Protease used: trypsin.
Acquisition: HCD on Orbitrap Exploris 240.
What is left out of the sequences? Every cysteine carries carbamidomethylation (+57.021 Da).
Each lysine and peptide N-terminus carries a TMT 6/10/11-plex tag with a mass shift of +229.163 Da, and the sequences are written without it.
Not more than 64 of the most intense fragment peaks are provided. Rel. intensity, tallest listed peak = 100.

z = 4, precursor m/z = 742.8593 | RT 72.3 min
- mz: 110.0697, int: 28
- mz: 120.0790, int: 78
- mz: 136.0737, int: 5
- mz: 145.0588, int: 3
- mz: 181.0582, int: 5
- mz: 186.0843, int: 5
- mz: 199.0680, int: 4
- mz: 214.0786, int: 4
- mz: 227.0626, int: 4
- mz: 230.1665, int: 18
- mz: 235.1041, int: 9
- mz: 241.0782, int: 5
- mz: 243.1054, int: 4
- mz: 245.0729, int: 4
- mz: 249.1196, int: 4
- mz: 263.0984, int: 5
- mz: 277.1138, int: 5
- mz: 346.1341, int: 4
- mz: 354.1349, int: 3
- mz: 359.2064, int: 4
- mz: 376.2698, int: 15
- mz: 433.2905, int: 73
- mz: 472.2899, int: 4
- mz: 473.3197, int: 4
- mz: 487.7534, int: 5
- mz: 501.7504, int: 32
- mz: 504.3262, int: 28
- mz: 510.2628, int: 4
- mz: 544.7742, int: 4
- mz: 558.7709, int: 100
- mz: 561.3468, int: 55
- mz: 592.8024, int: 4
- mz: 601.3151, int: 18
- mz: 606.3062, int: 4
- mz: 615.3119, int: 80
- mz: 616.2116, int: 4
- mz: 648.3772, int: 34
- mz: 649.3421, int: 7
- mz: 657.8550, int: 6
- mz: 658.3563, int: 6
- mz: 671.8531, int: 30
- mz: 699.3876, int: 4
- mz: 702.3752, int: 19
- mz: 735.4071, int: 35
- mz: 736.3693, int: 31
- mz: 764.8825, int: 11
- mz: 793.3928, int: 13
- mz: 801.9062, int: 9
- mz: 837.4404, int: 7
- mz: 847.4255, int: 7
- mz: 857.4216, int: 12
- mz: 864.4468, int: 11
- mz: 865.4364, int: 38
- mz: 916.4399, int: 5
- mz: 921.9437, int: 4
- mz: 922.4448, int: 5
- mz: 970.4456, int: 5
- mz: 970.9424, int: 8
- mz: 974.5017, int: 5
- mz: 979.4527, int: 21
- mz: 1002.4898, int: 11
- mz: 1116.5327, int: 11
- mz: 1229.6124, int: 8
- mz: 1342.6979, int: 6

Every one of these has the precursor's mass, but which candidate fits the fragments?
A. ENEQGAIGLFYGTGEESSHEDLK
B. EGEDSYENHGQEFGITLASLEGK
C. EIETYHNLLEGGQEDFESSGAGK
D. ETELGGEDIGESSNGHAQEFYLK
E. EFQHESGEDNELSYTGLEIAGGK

C (EIETYHNLLEGGQEDFESSGAGK). Count the b and y ions that match: 2 for A, 3 for B, 24 for C, 3 for D and 4 for E.

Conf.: 0.99
Assignments: {"558.7709": "b7^2", "615.3119": "b8^2", "120.0790": "immonium F", "433.2905": "y2", "561.3468": "y4", "865.4364": "b5", "735.4071": "y6", "648.3772": "y5", "501.7504": "b6^2", "736.3693": "b10^2", "671.8531": "b9^2", "110.0697": "immonium H", "504.3262": "y3", "979.4527": "b15^2", "702.3752": "b4", "230.1665": "intact tag", "376.2698": "y1", "793.3928": "b12^2", "857.4216": "b13^2", "1002.4898": "b6", "764.8825": "b11^2", "1116.5327": "b7", "864.4468": "y7", "235.1041": "int. DF-CO", "1229.6124": "b8", "970.9424": "b15-NH3^2", "847.4255": "b5-H2O", "837.4404": "a5", "1342.6979": "b9", "277.1138": "int. FE", "922.4448": "b14^2 13C", "970.4456": "b15-H2O^2", "136.0737": "immonium Y", "186.0843": "int. GQ", "974.5017": "a6", "263.0984": "int. DF", "243.1054": "int. GGQ", "359.2064": "b1", "921.9437": "b14^2", "472.2899": "b2", "249.1196": "int. FE-CO", "606.3062": "b8-H2O^2", "227.0626": "int. ED-H2O", "245.0729": "int. ED", "145.0588": "int. SG"}